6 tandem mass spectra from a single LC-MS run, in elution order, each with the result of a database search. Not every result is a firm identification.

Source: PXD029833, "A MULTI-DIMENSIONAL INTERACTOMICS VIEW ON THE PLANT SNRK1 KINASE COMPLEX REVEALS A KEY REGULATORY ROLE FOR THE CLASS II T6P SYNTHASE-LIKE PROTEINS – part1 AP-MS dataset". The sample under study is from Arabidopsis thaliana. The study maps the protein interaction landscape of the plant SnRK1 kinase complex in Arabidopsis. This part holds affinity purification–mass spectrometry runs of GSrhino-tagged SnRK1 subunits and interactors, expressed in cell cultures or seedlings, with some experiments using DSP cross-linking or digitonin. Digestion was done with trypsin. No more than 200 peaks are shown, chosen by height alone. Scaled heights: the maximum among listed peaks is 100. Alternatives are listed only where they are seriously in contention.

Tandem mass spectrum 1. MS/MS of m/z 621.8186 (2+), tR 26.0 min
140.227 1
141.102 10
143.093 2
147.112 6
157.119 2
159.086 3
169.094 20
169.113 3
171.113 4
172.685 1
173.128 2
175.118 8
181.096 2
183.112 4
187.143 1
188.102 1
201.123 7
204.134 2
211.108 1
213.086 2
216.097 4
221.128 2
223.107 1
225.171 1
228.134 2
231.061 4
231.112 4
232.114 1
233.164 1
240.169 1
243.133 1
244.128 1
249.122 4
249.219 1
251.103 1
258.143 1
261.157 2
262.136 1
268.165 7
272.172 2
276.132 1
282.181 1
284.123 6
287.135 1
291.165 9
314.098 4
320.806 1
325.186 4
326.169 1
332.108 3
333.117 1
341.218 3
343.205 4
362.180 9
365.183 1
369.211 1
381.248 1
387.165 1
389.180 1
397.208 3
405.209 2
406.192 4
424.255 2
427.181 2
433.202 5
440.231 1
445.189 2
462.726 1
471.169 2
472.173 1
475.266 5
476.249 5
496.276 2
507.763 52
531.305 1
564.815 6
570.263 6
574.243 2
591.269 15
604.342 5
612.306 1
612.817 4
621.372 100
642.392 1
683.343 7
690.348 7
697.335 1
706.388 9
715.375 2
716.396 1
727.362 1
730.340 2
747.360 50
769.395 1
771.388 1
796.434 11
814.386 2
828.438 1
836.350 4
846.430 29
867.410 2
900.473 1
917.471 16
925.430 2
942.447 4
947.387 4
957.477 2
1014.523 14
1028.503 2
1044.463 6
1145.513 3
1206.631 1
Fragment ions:
* 147.112 = y1
* 171.113 = internal AV
* 201.123 = a2
* 204.134 = y2
* 211.108 = b2-H2O
* 213.086 = internal DP
* 228.134 = internal AVG
* 268.165 = internal PAV
* 284.123 = internal DPA
* 287.135 = y6-H2O++
* 291.165 = y3
* 325.186 = internal PAVG
* 326.169 = b3
* 365.183 = y8-H2O++
* 369.211 = a4
* 397.208 = b4
* 405.209 = y4
* 424.255 = internal PAVGV
* 476.249 = y5
* 496.276 = b5
* 507.763 = y11++
* 574.243 = y6-NH3
* 591.269 = y6
* 612.817 = parent-H2O++
* 690.348 = y7
* 730.340 = y8-NH3
* 747.360 = y8
* 846.430 = y9
* 917.471 = y10
* 1014.523 = y11
Peptide call: LDPAVGVN(deam)ANSGK [fair] or LDPAVGVNAN(deam)SGK [speculative]

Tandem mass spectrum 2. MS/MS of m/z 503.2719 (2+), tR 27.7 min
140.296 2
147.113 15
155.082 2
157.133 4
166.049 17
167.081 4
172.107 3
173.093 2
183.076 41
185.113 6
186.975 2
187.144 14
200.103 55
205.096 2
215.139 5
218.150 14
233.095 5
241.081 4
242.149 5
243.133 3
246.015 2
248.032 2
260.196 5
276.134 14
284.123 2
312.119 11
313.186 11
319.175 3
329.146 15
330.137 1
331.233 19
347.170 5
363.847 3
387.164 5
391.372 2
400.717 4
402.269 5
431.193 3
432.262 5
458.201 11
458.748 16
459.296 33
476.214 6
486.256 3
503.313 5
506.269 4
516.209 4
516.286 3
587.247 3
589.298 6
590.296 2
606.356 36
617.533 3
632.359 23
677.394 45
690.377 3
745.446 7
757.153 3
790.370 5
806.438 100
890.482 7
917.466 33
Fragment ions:
* 147.113 = y1
* 172.107 = a2
* 183.076 = b2-NH3
* 200.103 = b2
* 205.096 = internal FG
* 218.150 = y2
* 242.149 = internal GAL
* 276.134 = internal AFG
* 312.119 = b3-NH3
* 313.186 = internal GALA
* 329.146 = b3
* 331.233 = y3
* 347.170 = internal AFGA
* 402.269 = y4
* 458.748 = y9-H2O++
* 459.296 = y5
* 476.214 = internal QEAF
* 587.247 = b6-NH3
* 606.356 = y6
* 677.394 = y7
* 806.438 = y8
* 917.466 = y9-NH3
Peptide call: AQEAFGALAK [firm]
Modified residues: none | Mass error: +0.2 ppm | Protein: Chaperone DnaJ-domain superfamily protein (At5g22080, Q9C580) | Protein positions: 75-84 | Protein's organism: Arabidopsis thaliana

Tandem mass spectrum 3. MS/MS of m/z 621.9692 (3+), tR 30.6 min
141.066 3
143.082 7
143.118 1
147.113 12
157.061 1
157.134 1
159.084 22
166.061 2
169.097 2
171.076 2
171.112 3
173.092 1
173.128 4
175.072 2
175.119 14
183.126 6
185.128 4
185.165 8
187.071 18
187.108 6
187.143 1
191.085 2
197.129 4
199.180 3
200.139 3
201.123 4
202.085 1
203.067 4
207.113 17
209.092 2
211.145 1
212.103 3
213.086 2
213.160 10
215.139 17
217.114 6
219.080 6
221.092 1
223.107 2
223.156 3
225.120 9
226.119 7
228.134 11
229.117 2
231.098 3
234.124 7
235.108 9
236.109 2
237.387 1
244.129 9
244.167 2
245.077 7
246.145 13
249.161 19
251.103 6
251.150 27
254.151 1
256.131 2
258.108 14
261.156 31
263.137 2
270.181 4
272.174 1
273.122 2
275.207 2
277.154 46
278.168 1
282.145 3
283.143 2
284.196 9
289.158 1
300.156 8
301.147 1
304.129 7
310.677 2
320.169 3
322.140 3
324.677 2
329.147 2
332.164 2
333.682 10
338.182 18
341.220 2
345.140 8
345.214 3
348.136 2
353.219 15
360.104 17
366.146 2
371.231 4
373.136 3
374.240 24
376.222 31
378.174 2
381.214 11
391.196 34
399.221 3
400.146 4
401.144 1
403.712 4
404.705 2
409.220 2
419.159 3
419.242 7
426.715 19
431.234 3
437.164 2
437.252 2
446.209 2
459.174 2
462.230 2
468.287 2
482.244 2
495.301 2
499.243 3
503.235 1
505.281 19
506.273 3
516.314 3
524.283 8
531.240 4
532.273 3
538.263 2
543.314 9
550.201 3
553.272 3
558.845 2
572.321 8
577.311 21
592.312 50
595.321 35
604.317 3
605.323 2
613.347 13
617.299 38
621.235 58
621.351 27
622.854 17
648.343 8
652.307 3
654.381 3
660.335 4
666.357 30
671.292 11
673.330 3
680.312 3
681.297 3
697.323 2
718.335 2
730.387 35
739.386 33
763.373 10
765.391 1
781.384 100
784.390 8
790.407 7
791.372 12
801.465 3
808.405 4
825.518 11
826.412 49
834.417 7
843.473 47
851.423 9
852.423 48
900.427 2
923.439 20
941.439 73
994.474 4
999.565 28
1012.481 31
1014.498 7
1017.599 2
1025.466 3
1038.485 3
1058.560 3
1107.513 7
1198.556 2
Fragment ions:
* 143.082 = internal AA
* 147.113 = y1
* 169.097 = internal SV-H2O
* 175.072 = internal DS-CO
* 187.071 = internal AD
* 187.108 = internal SV
* 191.085 = internal SM-CO
* 200.139 = internal LN-CO
* 203.067 = internal DS
* 207.113 = internal SF-CO
* 219.080 = internal SM
* 223.156 = a2
* 228.134 = internal LN
* 235.108 = internal SF
* 236.109 = internal SF isotope
* 244.129 = y2-NH3
* 251.150 = b2
* 258.108 = internal AAD
* 261.156 = y2
* 289.158 = b6-H2O++
* 304.129 = internal SFS-H2O
* 320.169 = b3-H2O
* 322.140 = internal SFS
* 324.677 = b7-H2O++
* 329.147 = internal AADA
* 332.164 = internal SML
* 333.682 = b7++
* 338.182 = b3
* 345.140 = internal SAAD
* 348.136 = internal FSM-H2O
* 366.146 = internal FSM
* 373.136 = internal DAAD
* 374.240 = y3
* 391.196 = b8++
* 404.705 = y7-H2O++
* 419.242 = b4-H2O
* 426.715 = b9++
* 437.164 = internal DSFS
* 437.252 = b4
* 446.209 = internal SMLN
* 462.230 = b10++
* 505.281 = y4
* 506.273 = b5-H2O
* 524.283 = b5
* 577.311 = b6-H2O
* 592.312 = y5
* 595.321 = b6
* 648.343 = b7-H2O
* 666.357 = b7
* 680.312 = b14++
* 739.386 = y6
* 763.373 = b8-H2O
* 781.384 = b8
* 808.405 = y7-H2O
* 826.412 = y7
* 834.417 = b9-H2O
* 852.423 = b9
* 941.439 = y8
* 994.474 = y9-H2O
* 1012.481 = y9
* 1038.485 = b11
* 1107.513 = b12-H2O
Peptide call: LHSVSAADAADSFSMLNK [firm]
Modified residues: none | Mass error: +1.3 ppm

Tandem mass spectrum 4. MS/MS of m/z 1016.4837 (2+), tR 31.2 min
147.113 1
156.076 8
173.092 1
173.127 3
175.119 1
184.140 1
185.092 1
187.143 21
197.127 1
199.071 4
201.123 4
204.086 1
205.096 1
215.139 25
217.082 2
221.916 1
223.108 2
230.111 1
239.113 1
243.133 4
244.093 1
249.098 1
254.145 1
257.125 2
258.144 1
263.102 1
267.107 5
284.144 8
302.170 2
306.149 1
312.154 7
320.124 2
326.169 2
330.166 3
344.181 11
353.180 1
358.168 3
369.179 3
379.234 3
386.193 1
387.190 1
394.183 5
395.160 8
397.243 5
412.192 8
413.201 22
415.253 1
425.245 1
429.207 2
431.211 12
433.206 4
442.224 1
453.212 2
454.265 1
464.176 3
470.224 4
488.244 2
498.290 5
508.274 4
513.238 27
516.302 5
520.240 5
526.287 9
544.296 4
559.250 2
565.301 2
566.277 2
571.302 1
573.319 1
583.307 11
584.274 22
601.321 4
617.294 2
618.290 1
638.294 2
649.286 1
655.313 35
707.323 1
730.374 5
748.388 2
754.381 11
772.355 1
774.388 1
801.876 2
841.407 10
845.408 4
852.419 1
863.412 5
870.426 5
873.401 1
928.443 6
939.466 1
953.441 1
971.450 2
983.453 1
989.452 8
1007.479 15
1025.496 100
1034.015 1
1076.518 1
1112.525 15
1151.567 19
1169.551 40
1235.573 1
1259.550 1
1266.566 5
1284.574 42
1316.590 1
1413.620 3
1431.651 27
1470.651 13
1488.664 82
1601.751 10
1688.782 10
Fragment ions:
* 156.076 = y1
* 173.092 = internal AT
* 173.127 = internal SL-CO
* 185.092 = internal SP
* 187.143 = a2
* 197.127 = b2-H2O
* 199.071 = internal ES-H2O
* 201.123 = internal SL
* 205.096 = internal GF
* 215.139 = b2
* 217.082 = internal ES
* 230.111 = internal TQ
* 243.133 = internal LE
* 257.125 = internal QQ
* 258.144 = internal SLG
* 263.102 = internal FD
* 267.107 = y2-NH3
* 312.154 = internal LES-H2O
* 320.124 = internal GFD
* 326.169 = b3-H2O
* 330.166 = internal LES
* 344.181 = b3
* 358.168 = internal TQQ
* 394.183 = y3-H2O
* 412.192 = y3
* 413.201 = b4-H2O
* 429.207 = internal ATQQ
* 431.211 = b4
* 433.206 = internal LGFD
* 442.224 = internal PSSVA
* 513.238 = y4
* 516.302 = a5
* 526.287 = b5-H2O
* 544.296 = b5
* 573.319 = a6
* 583.307 = b6-H2O
* 584.274 = y5
* 601.321 = b6
* 638.294 = y6-NH3
* 655.313 = y6
* 707.323 = y14-H2O++
* 730.374 = b7-H2O
* 748.388 = b7
* 754.381 = y7
* 841.407 = y8
* 845.408 = b8-H2O
* 863.412 = b8
* 928.443 = y9
* 989.452 = b10-H2O
* 1025.496 = y10
* 1112.525 = y11
* 1169.551 = y12
* 1266.566 = y13-H2O
* 1284.574 = y13
* 1431.651 = y14
* 1470.651 = y15-H2O
* 1488.664 = y15
* 1601.751 = y16
* 1688.782 = y17
Peptide call: TLESLGFDGSPSSVAATQQH [firm]
Modified residues: none | Mass error: -0.8 ppm

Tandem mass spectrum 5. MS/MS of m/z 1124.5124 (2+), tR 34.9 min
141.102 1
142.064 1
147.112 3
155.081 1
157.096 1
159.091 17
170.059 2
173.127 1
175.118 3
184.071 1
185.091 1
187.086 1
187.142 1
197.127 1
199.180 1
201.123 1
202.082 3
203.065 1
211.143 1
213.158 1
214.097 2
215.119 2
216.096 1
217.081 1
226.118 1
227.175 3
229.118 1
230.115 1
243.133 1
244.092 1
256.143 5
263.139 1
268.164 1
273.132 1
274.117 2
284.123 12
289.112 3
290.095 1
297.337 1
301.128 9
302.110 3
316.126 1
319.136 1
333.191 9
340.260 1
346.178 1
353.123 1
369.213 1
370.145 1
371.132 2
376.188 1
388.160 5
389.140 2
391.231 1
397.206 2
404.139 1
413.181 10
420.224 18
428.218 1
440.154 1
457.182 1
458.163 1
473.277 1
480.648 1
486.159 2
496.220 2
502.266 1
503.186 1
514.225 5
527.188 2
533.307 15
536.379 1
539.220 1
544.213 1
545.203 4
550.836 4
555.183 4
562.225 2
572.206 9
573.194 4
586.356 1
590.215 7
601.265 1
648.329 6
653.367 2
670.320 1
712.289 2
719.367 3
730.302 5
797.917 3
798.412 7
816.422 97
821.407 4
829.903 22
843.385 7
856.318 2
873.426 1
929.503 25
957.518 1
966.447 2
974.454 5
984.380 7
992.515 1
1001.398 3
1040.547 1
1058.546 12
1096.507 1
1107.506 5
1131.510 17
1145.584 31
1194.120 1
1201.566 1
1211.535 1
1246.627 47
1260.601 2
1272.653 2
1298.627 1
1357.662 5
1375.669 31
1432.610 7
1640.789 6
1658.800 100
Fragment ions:
* 147.112 = y1
* 157.096 = internal SP-CO
* 159.091 = immonium W
* 173.127 = internal LS-CO
* 184.071 = internal NS-H2O
* 185.091 = internal SP
* 201.123 = internal LS
* 202.082 = internal NS
* 203.065 = internal SN(deam)
* 211.143 = internal LP
* 217.081 = internal SE
* 229.118 = internal DL
* 243.133 = internal EL
* 273.132 = a2
* 274.117 = internal SW
* 284.123 = internal PAD
* 290.095 = internal SN(deam)S
* 301.128 = b2
* 316.126 = internal WE
* 333.191 = y2
* 370.145 = b3-H2O
* 371.132 = b3-NH3
* 388.160 = b3
* 397.206 = internal LPAD
* 404.139 = internal NSN(deam)S
* 413.181 = internal PWE
* 420.224 = y3
* 486.159 = b4-NH3
* 503.186 = b4
* 514.225 = internal PWET
* 533.307 = y4
* 562.225 = a5
* 572.206 = b5-H2O
* 573.194 = b5-NH3
* 590.215 = b5
* 648.329 = y5
* 670.320 = internal PADLSW
* 719.367 = y6
* 730.302 = internal PWETSE
* 798.412 = y7-H2O
* 816.422 = y7
* 829.903 = y14++
* 856.318 = b7-NH3
* 873.426 = y15++
* 929.503 = y8
* 974.454 = y17++
* 984.380 = b8-H2O
* 1040.547 = y9-H2O
* 1058.546 = y9
* 1145.584 = y10
* 1246.627 = y11
* 1357.662 = y12-H2O
* 1375.669 = y12
* 1432.610 = b12
* 1640.789 = y14-H2O
* 1658.800 = y14
Peptide call: WNSN(deam)SPWETSELPADLSWK [good] or WN(deam)SNSPWETSELPADLSWK [speculative]
Modified residues: deamidation on N4 | Mass error: -0.8 ppm

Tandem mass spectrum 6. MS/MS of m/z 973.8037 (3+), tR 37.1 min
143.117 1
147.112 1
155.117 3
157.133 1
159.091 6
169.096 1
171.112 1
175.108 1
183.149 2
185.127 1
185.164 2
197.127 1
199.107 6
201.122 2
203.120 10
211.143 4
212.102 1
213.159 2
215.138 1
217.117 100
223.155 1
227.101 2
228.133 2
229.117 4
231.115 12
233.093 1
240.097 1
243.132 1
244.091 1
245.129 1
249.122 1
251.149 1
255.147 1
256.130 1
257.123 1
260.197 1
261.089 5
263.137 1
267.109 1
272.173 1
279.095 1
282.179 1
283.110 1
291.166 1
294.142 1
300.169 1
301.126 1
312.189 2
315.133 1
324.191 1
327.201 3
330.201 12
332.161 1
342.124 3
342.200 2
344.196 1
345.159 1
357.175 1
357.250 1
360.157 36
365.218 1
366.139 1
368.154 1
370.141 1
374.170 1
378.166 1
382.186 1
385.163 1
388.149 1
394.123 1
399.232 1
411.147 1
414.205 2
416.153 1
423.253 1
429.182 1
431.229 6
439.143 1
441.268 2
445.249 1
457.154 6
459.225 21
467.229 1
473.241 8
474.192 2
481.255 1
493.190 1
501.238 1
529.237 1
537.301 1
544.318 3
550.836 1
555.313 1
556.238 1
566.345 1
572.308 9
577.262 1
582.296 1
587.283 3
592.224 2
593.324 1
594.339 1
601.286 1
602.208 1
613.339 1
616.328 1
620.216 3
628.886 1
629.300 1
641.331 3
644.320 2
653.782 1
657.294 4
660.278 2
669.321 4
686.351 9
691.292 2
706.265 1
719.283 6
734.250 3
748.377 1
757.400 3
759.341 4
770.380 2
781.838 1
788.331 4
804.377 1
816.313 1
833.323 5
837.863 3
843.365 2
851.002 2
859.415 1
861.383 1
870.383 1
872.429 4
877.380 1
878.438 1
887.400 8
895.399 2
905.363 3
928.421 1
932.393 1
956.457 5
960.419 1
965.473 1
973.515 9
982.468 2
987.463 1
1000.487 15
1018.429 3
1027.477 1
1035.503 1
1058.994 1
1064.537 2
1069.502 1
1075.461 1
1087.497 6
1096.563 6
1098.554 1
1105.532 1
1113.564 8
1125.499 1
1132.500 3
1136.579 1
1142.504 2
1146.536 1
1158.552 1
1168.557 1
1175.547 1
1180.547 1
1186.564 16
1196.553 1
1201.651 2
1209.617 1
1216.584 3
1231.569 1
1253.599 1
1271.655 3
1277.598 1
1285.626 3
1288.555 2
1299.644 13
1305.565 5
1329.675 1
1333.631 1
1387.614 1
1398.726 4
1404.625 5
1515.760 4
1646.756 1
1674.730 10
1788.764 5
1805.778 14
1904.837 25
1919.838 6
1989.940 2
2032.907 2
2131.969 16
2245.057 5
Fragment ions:
* 159.091 = immonium W
* 183.149 = internal LP-CO
* 185.164 = internal VI-CO
* 199.107 = y2-H2O
* 201.122 = internal EV-CO
* 203.120 = a2
* 211.143 = internal LP
* 212.102 = internal NP
* 213.159 = internal VI
* 217.117 = y2
* 223.155 = internal HL-CO
* 227.101 = internal PE
* 228.133 = internal IN
* 229.117 = internal EV
* 231.115 = b2
* 233.093 = internal ME-CO
* 244.091 = internal QD
* 245.129 = internal LM
* 251.149 = internal HL
* 261.089 = internal ME
* 263.137 = internal YV
* 272.173 = internal WI-CO
* 279.095 = internal DY
* 300.169 = internal WI
* 301.126 = internal YH
* 312.189 = y3-H2O
* 324.191 = internal EVI-H2O
* 327.201 = internal VIN
* 330.201 = y3
* 332.161 = a3
* 342.200 = internal EVI
* 344.196 = internal LMV
* 357.175 = internal IQD
* 360.157 = b3
* 378.166 = internal DYV
* 382.186 = internal HLM
* 394.123 = internal DDY
* 416.153 = internal DYH
* 431.229 = a4
* 457.154 = internal PEDD
* 459.225 = b4
* 473.241 = internal MEVI
* 481.255 = internal HLMV
* 493.190 = internal DDYV
* 529.237 = internal DYHL
* 572.308 = b5
* 620.216 = internal PEDDY
* 669.321 = b6-NH3
* 686.351 = b6
* 719.283 = internal PEDDYV
* 1027.477 = b9
* 1142.504 = b10
* 1180.547 = b19++
* 1305.565 = b11
* 1329.675 = y11
* 1404.625 = b12
* 1515.760 = y12
* 1989.940 = y16-H2O
Peptide call: VMEVINPEDDYVWIQDYHLMVLPT [firm]
Modified residues: none | Mass error: +0.8 ppm